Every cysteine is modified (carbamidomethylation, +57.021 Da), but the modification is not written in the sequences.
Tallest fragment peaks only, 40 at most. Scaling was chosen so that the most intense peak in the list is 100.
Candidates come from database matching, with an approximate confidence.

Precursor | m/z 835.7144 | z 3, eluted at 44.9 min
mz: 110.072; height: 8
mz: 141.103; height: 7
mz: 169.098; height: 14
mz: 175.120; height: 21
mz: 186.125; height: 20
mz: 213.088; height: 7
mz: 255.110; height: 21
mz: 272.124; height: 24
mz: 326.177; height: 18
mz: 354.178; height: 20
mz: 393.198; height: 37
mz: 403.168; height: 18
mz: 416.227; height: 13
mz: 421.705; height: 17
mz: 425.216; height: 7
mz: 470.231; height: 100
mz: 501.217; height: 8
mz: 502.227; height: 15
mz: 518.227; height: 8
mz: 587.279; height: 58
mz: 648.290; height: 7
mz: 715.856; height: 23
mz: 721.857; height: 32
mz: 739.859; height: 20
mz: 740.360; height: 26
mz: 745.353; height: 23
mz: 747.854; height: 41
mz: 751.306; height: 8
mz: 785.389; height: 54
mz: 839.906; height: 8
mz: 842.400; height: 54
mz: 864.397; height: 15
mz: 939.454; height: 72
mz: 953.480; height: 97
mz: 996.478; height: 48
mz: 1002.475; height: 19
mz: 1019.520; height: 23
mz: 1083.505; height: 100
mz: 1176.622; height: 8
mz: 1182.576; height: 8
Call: (+43.01)-N(+0.98)VMSAFGLTDDQVSGPPSAPAEDR (good, 85%)
Chemical formula: C104H161N29O41S; Mass error: +3.5 ppm; Explained intensity: 48%; Bonds covered: 10 of 23; Precursor neutral mass: 2504.121 Da; Order not shown by the fragments: N1-G7, T9-Q12, S18-A19, P20-D23
Ions assigned: 470.23 (y9++); 1083.51 (y11); 939.45 (y9); 587.28 (y5); 842.40 (y8); 996.48 (y10); 745.35 (y7); 175.12 (y1); 421.71 (y8++); 864.40 (b8); 169.10 (internal AP); 1182.58 (y12); 751.31 (b7); 141.10 (internal AP-CO)

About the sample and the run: The sample was prepared from Homo sapiens. Proteolytic enzyme: trypsin. Fragmentation mode: HCD.